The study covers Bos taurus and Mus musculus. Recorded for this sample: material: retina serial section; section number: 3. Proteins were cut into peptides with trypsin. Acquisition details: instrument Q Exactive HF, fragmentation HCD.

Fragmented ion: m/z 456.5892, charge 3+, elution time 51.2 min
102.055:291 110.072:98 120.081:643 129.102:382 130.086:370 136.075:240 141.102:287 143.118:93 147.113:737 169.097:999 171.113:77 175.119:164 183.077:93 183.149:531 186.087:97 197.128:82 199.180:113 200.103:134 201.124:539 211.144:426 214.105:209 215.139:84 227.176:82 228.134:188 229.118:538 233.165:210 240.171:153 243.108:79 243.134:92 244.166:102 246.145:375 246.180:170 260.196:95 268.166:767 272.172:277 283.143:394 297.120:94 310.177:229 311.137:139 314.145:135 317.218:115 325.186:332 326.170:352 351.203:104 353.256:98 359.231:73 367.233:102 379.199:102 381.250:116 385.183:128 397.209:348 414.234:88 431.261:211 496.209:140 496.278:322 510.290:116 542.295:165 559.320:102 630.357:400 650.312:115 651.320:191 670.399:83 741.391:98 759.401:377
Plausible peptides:
1) VEPAVIEAQNAVK [confident]
PTMs: none | Molecular formula: C60H102N16O20 | Explained intensity: 46% | Bonds covered: 11 of 12 | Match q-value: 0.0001 | Stretches of unproven order: V1-E2
Assigned peaks:
102.055	immonium E
129.102	y1-H2O
130.086	y1-NH3
147.113	y1
201.124	a2
229.118	b2
246.180	y2
268.166	internal PAV
314.145	internal AQN
317.218	y3
326.170	b3
379.199	b4-H2O
381.250	internal PAVI
385.183	internal AQNA
397.209	b4
414.234	y4-NH3
431.261	y4
496.278	b5
510.290	internal PAVIE
542.295	y5-NH3
559.320	y5
630.357	y6
741.391	y7-H2O
759.401	y7